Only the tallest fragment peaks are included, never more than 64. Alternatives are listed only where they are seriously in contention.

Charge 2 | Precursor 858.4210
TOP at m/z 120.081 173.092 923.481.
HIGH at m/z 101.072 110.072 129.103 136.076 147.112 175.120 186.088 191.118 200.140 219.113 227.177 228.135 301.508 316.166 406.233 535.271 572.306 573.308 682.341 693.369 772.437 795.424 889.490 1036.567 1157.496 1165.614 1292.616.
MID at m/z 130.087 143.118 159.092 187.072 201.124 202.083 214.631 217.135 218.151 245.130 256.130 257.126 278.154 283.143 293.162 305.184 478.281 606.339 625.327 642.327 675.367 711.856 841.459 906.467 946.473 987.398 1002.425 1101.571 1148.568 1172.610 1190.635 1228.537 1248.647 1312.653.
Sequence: FAGQM(ox)EIQLFETSAK
ID confidence: 99%
Not ruled out: nothing close
Calculated monoisotopic mass: 1714.8236 Da
Mass error: +2.2 ppm
Matched intensity: 46%
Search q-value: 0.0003
Measured neutral mass: 1714.827 Da
Assignments:
- imm. Q, 101.07
- imm. F, 120.08
- y1-H2O, 129.10
- y1-NH3, 130.09
- y1, 147.11
- a2, 191.12
- y2-H2O, 200.14
- y2-NH3, 201.12
- y2, 218.15
- b2, 219.11
- int. AGQ, 257.13
- y3, 305.18
- y4, 406.23
- y5, 535.27
- y6, 682.34
- y12-H2O++, 711.86
- y7, 795.42
- y8-NH3, 906.47
- y8, 923.48
- y9, 1036.57
- y10-NH3, 1148.57
- y10, 1165.61
- y11-CH4SO, 1248.65
- b11-H2O, 1292.62
- y11, 1312.65

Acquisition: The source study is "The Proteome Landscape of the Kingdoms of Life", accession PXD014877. The sample: organism: Gallus gallus; fraction: high-pH fraction 7. The proteins underwent trypsin digestion. Instrument = Q Exactive; fragmentation = HCD.